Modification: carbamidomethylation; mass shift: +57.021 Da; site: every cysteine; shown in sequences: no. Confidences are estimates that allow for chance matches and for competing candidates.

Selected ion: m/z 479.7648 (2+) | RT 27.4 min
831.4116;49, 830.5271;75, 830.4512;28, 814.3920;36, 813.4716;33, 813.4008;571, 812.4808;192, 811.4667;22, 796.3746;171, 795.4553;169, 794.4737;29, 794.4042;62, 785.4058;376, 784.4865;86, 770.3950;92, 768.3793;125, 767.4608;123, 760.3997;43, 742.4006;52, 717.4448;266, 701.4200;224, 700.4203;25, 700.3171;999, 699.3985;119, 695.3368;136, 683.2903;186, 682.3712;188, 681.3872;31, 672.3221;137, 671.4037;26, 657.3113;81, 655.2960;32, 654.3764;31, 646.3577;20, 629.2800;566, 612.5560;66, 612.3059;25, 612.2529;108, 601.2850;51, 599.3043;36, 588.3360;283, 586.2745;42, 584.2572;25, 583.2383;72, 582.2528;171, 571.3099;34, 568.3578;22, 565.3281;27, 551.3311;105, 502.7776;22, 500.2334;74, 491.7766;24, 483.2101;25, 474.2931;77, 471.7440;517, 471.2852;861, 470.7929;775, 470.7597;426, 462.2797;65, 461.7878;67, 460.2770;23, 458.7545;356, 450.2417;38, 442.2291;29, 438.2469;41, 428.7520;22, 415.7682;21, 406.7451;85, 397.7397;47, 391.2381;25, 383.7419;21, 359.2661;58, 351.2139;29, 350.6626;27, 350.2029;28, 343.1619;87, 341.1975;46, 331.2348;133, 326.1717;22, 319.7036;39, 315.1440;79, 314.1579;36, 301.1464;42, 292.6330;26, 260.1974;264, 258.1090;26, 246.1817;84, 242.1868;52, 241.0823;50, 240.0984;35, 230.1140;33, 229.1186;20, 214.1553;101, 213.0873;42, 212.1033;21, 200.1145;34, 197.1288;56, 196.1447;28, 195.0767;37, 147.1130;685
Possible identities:
* QEINDLVK, firm, 99%
Modified residues: none
Chemical formula: C41H71N11O15
Monoisotopic mass: 957.5131 Da
Cleavages seen: 6 of 7
From protein: Centlein (CNTLN, Q9NXG0)
Organism: Homo sapiens
Precursor neutral mass: 957.515 Da
Order not shown by the fragments: Q1-E2
Peak assignments: 147.1130 y1 | 230.1140 a2 | 240.0984 b2-H2O | 241.0823 b2-NH3 | 246.1817 y2 | 258.1090 b2 | 343.1619 int. IND | 351.2139 y6^2 | 359.2661 y3 | 442.2291 int. NDLV | 470.7597 precursor-H2O^2 | 474.2931 y4 | 571.3099 y5-NH3 | 582.2528 b5-H2O | 583.2383 b5-NH3 | 588.3360 y5 | 695.3368 b6-H2O | 701.4200 y6 | 794.4042 b7-H2O
Probably mixed in: QLGRIMLK, charge 2, m/z 479.80; its peaks: 260.1974 y2 | 391.2381 y3 | 568.3578 b5 | 699.3985 b6 | 717.4448 y6 | 812.4808 b7 | 830.5271 y7

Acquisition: The study's record names Homo sapiens and Mus musculus. Conditions of this sample: genotype: JMJD5 wild type. Proteins were subjected to digestion with trypsin. Fragmentation by HCD; spectra measured on Orbitrap Fusion Lumos.